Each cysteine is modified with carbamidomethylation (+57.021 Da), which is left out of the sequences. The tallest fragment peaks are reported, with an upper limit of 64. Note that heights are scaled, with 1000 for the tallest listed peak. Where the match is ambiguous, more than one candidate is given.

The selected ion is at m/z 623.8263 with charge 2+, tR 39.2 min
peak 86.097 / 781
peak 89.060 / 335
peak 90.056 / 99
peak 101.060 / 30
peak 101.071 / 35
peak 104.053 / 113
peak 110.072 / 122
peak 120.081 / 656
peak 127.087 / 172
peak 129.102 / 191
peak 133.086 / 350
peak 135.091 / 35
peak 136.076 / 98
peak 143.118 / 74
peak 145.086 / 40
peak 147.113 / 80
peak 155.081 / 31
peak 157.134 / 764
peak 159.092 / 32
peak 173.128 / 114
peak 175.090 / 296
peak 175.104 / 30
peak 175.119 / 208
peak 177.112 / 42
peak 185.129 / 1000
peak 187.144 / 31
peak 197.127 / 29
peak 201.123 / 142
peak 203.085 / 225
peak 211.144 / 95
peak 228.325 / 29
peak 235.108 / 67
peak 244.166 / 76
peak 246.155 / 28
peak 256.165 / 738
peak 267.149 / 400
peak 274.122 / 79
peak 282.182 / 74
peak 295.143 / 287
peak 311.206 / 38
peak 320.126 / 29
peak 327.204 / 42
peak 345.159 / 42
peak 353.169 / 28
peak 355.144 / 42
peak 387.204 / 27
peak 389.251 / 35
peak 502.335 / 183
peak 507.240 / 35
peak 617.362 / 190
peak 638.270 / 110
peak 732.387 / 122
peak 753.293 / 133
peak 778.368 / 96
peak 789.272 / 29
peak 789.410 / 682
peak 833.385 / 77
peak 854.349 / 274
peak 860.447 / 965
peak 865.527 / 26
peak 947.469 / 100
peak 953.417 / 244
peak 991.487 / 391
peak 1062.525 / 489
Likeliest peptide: ALAMAGDDLTLR
Estimated probability: 99%
Elemental formula: C52H91N15O18S; Calculated mass: 1245.6387 Da; Error: -0.5 ppm; Bonds covered: 9 of 11; Species: Myxococcus xanthus; Observed mass: 1245.638 Da
Peak annotations: 175.12 = y1; 389.25 = y3; 502.34 = y4; 617.36 = y5; 732.39 = y6; 789.41 = y7; 860.45 = y8; 991.49 = y9; 1062.53 = y10; 185.13 = b2; 256.17 = b3; 387.20 = b4; 157.13 = a2; 175.09 = internal-AM-CO; 203.09 = internal-AM; 274.12 = internal-AMA; 86.10 = imm L/I; 104.05 = imm M

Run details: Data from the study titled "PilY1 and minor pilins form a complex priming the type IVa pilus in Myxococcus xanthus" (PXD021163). Sample: Myxococcus xanthus DK 1622. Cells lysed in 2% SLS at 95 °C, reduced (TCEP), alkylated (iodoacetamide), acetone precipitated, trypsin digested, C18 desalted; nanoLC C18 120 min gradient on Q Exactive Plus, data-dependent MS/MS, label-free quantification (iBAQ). Sample conditions: strain: DK1622 derivative. The protease used was trypsin.